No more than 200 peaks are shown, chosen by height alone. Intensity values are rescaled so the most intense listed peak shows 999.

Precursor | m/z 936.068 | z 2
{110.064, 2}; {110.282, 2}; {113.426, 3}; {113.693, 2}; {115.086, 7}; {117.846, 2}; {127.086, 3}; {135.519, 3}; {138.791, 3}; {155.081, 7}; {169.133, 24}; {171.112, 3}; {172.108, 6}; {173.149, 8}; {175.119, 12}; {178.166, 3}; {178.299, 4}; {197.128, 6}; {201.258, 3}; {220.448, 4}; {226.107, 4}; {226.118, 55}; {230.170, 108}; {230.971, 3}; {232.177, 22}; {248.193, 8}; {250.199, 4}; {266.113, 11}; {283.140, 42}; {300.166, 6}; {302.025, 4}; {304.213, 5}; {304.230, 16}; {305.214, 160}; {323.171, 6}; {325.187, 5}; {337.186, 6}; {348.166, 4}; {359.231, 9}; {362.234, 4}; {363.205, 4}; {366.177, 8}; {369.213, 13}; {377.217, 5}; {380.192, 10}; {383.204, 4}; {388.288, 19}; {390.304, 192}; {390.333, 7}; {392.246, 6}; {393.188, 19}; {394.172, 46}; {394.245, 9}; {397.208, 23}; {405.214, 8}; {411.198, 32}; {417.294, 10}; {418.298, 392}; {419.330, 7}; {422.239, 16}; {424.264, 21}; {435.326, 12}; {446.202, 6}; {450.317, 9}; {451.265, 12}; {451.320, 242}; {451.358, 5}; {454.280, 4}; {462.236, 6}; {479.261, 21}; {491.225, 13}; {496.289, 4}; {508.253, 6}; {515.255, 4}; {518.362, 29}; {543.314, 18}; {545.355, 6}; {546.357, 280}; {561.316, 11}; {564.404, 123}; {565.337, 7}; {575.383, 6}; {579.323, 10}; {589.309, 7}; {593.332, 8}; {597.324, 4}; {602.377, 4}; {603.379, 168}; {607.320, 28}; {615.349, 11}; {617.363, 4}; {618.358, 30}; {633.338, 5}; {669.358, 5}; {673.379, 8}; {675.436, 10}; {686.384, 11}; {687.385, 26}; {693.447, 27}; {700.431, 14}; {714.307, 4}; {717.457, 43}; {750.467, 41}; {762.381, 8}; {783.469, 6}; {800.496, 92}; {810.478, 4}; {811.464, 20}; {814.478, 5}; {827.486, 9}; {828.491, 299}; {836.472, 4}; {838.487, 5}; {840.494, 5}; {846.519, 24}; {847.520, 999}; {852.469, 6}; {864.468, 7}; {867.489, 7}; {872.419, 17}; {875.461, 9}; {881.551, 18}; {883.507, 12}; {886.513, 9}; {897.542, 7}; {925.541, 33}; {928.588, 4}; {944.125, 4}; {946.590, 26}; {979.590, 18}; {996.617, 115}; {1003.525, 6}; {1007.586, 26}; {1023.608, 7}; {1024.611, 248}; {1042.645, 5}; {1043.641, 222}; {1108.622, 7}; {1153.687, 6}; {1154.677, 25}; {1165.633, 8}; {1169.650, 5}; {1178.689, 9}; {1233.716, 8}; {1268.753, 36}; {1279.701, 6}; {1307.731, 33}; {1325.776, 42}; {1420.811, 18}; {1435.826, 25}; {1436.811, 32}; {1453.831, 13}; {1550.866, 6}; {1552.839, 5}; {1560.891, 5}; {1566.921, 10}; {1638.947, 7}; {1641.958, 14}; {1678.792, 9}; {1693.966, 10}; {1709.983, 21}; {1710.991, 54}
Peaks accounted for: int GP-28 = 127.09; int GP = 155.08; int PV-28 = 169.13; int PV = 197.13; int PQ = 226.12; int QGP = 283.14; intact tag = 305.21; int PQP = 323.17; int QPV = 325.19; int GPQP = 380.19; a1 = 390.30; int PGEI = 397.21; int QGPQ = 411.20; b1 = 418.30; int PQPV = 422.24; y1 = 451.32; a2 = 518.36; b2 = 546.36; y2 = 564.40; a3 = 575.38; int PVPGEI = 593.33; b3 = 603.38; y3-18 = 675.44; y3 = 693.45; b4 = 700.43; y4 = 750.47; a5 = 800.50; b5-18 = 810.48; b5-17 = 811.46; b5 = 828.49; y5 = 847.52; a6 = 897.54; b6 = 925.54; y6 = 946.59; a7 = 996.62; b7-17 = 1007.59; b7 = 1024.61; y7 = 1043.64; y8-18 = 1153.69; y8-17 = 1154.68; b9 = 1178.69; y9 = 1268.75; b10 = 1307.73; y10 = 1325.78; b11 = 1420.81; y11-18 = 1435.83; y11-17 = 1436.81; y11 = 1453.83
Assignment: [TMTpro]-IQGPQPVPGEIK[TMTpro]
Certainty: near certain, 99%
Modifications: a TMTpro tag on the N-terminus and a TMTpro tag on K12
Elemental formula: C73[13C]14H145N17[15N]4O23
Theoretical neutral mass: 1870.1173 Da
Matched intensity: 78%
Bonds covered: 11 of 11
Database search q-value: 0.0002
Protein: Mitochondrial 2-oxodicarboxylate carrier (Slc25a21, Q8BZ09)
Location: 234-245
Observed mass: 1870.121 Da

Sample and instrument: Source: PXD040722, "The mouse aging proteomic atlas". The sample under study is from Mus musculus. Proteomic atlas of aging across eight mouse tissues (aorta, brain, heart, kidney, liver, lung, gastrocnemius muscle, abdominal skin) from male mice aged 6, 15, 24 and 30 months, with 4 biological replicates per age. Whole-tissue lysates and, for five tissues, a low-soluble protein-enriched fraction were analysed with TMT16plex labelling, so each multiplexed run combines all ages. The peptides come from proteins digested with trypsin. Instrument used: Orbitrap Fusion Lumos.